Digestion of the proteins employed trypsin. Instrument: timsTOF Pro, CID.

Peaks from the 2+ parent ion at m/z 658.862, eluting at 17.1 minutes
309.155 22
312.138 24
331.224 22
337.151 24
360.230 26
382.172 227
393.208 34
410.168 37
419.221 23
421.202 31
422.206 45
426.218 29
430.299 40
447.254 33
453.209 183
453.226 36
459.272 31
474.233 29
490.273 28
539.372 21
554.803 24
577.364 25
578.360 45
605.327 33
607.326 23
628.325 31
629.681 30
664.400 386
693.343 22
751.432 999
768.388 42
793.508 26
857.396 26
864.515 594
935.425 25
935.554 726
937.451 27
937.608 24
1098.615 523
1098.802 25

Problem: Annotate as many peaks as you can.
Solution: 430.299 is y4 | 577.364 is y5 +F | 664.400 is y6 +S | 751.432 is y7 +S | 864.515 is y8 +I | 935.554 is y9 +A | 1098.615 is y10 +Y | 382.172 is b3 +AFY | 453.209 is b4 +A | 459.272 is y9-H2O++

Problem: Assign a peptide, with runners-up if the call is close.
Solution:
1) AFYAISSFVIAK | confident, 99%

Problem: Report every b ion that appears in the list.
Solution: b3 and b4.

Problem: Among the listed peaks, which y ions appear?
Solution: y4, y5, y6, y7, y8, y9 and y10.

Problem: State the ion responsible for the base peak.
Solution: Assignment for m/z 751.432: y7, i.e. the last 7 residues (SSFVIAK), charge 1+.